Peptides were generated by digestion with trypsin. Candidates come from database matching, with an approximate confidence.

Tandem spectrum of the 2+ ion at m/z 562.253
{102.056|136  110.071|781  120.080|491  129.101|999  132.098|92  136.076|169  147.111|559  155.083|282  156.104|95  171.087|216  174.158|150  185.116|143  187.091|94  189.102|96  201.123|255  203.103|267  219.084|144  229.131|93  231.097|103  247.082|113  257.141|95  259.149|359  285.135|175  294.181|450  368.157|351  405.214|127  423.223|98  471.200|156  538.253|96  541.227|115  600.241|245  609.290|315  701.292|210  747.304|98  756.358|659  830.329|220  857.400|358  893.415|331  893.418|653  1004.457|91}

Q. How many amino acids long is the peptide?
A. A total of 9 residues.

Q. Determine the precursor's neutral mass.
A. 1122.491 Da = 2 × (m/z − 1.00728).

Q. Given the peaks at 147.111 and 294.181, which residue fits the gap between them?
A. Difference 147.070, in line with phenylalanine (F) (residue mass 147.068).

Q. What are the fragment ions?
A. [(129.101, "y1-H2O"), (110.071, "H immonium"), (756.358, "y6"), (147.111, "y1"), (120.080, "F immonium"), (294.181, "y2"), (368.157, "b3"), (893.415, "y7"), (609.290, "y5"), (203.103, "a2"), (830.329, "b7"), (701.292, "b6"), (285.135, "internal HF"), (471.200, "internal HFAD"), (102.056, "E immonium"), (405.214, "y3-H2O"), (231.097, "b2"), (423.223, "y3"), (538.253, "y4"), (257.141, "internal HF-CO"), (1004.457, "y8-H2O")]

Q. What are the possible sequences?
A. {"TEHFADEFK": "very high"}

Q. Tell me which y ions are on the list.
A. y1, y2, y3, y4, y5, y6 and y7.